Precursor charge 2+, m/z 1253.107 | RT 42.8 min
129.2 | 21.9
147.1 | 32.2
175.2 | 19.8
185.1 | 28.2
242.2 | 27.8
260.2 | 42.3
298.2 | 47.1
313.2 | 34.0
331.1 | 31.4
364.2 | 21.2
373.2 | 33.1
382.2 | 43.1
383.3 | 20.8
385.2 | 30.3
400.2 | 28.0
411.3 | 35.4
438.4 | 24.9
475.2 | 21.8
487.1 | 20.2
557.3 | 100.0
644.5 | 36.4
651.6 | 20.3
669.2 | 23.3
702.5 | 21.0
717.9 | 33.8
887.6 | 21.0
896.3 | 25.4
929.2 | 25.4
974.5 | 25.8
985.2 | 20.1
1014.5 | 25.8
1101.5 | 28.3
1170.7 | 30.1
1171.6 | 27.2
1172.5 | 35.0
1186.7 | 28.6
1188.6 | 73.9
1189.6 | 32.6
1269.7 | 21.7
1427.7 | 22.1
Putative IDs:
- SSSSSSQPEHSAM[Oxidation]LVSTAASPSLIK	0.99
Calculated mass: 2504.2064 Da
Intensity explained: 39%
Bonds covered: 11 of 24
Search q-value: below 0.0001
Source protein: Lamina-associated polypeptide 2, isoform alpha (TMPO, P42166)
Protein positions: 291-315
Neutral mass: 2504.199 Da
Order not shown by the fragments: S3-H10, L14-V15, T17-A19, P21-S22, I24-K25
Ion assignments:
147.1	y1+ or a2+
175.2	b2+
242.2	y2-H2O+
260.2	y2+
331.1	b4-H2O+
373.2	y3+
557.3	y5+
644.5	y6+
887.6	y9+
974.5	y10+
1014.5	b10+
1101.5	b11+
1172.5	b12+
1186.7	y12+

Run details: The sample originates from Homo sapiens. The sample: run type: fraction series; strain: HCCLM3; material: cultured cells; health: hepatocellular carcinoma; medium: DMEM with 10% fetal bovine serum; extract: whole-cell lysate tryptic peptides, high-pH reversed-phase fractionated; fraction: 5. enzyme=trypsin. Tandem mass spectra were obtained on Q Exactive HF by means of HCD fragmentation. Fragment masses are of low resolution, good to about 0.5 m/z.